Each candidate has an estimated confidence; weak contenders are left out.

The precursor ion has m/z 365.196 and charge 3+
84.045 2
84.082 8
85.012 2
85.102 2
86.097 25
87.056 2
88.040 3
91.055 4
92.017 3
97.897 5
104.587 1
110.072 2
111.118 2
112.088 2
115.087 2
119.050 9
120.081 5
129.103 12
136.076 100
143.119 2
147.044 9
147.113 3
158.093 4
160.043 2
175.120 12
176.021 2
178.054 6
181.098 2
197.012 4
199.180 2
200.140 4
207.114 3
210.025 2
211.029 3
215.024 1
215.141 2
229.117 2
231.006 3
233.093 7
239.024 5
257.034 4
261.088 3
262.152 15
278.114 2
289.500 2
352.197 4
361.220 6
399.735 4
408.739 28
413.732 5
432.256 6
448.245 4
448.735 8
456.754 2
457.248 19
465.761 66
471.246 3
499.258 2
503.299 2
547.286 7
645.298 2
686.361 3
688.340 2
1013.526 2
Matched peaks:
y1 +R	175.120
y2 +S	262.152
y3 +V	361.220
y4 +A	432.256
y5 +D	547.286
y6++ +R	352.197
y7++ +L	408.739
y8++ +N	465.761
b2 +YN	278.114
y1-NH3	158.093
y6-NH3	686.361
y7-H2O++	399.735
y8-H2O++	456.754
y8-NH3++	457.248
b2-NH3	261.088
b5-NH3	645.298
immonium L/I	86.097
immonium N	87.056
immonium D	88.040
immonium R-NH3	112.088
immonium Y	136.076
Peptide call: YNLRDAVSR
Est. probability: 99%
Modified residues: none | Theoretical neutral mass: 1092.5676 Da | Intensity explained: 68% | Bond coverage: 8 of 8 | Order not shown by the fragments: none

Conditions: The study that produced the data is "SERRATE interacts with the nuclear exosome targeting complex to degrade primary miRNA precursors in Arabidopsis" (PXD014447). organism=Arabidopsis thaliana. The proteins underwent trypsin digestion. The instrument was Q Exactive.